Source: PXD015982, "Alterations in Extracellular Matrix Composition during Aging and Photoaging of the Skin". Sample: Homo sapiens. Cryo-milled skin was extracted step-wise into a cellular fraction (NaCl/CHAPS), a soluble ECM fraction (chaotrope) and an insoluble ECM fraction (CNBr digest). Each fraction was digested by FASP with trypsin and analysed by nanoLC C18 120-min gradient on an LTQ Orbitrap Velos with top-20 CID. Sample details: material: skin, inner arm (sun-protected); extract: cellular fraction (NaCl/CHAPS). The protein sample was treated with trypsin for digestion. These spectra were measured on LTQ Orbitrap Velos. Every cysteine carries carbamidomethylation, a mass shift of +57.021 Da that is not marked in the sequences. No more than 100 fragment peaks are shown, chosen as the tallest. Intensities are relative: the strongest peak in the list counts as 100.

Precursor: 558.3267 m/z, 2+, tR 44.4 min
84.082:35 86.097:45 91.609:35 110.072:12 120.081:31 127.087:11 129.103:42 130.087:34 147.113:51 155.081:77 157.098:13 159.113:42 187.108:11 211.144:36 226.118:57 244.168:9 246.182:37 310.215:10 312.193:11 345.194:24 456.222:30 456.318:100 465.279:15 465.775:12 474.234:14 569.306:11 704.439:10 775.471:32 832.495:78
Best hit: VSPGAFTPLVK
Probability correct: 0.99
Could also be: none
Modifications: none
Elemental formula: C53H86N12O14
Calculated monoisotopic mass: 1114.6386 Da
Precursor mass error: +0.2 ppm
Intensity explained: 84%
Organism: Homo sapiens
Neutral mass: 1114.639 Da
Residues the ladder does not order: V1-S2, F6-T7, P8-L9
Marked peaks:
imm K-17: 84.082
imm L/I: 86.097
imm F: 120.081
internal PG-28: 127.087
y1-18: 129.103
y1-17: 130.087
y1: 147.113
internal PG: 155.081
a2: 159.113
b2: 187.108
internal PL: 211.144
internal PGA: 226.118
y2: 246.182
internal PLV: 310.215
internal TPL: 312.193
y4: 456.318
y9^2: 465.279
internal PGAFT: 474.234
y6: 704.439
y7: 775.471
y8: 832.495